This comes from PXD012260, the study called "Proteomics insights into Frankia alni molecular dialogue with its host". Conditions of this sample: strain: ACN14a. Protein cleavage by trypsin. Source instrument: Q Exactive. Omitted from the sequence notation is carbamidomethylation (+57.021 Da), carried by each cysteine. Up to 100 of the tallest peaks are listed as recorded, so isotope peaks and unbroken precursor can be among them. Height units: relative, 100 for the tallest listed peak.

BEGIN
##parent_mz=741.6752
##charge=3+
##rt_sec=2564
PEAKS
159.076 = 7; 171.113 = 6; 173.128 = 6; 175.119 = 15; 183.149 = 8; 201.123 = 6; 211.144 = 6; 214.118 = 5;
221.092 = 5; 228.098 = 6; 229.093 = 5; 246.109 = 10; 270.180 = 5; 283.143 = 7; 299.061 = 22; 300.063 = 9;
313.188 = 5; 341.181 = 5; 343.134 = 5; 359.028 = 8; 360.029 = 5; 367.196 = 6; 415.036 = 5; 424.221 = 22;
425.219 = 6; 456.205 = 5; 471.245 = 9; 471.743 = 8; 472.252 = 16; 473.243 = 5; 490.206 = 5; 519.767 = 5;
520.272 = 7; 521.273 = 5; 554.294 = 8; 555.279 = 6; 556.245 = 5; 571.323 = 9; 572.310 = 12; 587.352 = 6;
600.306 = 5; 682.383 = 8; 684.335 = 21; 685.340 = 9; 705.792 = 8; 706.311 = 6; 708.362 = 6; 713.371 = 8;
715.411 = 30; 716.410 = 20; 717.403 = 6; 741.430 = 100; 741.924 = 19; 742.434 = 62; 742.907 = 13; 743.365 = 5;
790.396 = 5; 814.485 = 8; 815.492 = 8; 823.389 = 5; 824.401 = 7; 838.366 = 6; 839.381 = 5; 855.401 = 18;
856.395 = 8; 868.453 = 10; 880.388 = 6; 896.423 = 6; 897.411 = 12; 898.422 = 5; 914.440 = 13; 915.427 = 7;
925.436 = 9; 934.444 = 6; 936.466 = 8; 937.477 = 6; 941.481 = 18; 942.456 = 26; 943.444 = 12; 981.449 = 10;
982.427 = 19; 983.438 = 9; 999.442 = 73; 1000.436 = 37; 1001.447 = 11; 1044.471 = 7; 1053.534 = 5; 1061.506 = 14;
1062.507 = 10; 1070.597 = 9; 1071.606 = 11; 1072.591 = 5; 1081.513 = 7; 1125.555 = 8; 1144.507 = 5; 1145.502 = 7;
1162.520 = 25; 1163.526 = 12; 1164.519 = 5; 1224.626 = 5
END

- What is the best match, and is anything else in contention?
  1. TGSINVNGGNFYGSNGPYGGYK (0.99)

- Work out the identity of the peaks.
  999.442 y10
1000.436 y10 isotope
1162.520 y11
424.221 y4
684.335 y6
982.427 y10-17
855.401 y8
1061.506 b11
914.440 b10
1163.526 y11 isotope
897.411 b10-17
572.310 b6
1001.447 y10 2nd isotope
246.109 b3
981.449 y10-18
1062.507 b11 isotope
685.340 y6 isotope
983.438 y10-17 isotope
554.294 b6-18
1044.471 b11-17
159.076 b2
1145.502 y11-17
555.279 b6-17
228.098 b3-18
896.423 b10-18
173.128 internal SI-28
838.366 y8-17
201.123 internal SI
367.196 y3
341.181 b4-18
473.243 b5
456.205 b5-17
343.134 internal NGGN
214.118 internal NV
229.093 internal NGG
1144.507 y11-18
221.092 internal YG
743.365 b8
Probable second peptide in the scan: IGVMFGSPETTTGGK [z=2] - b2 171.113, b3 270.180, y8 790.396, y10 934.444, y11 1081.513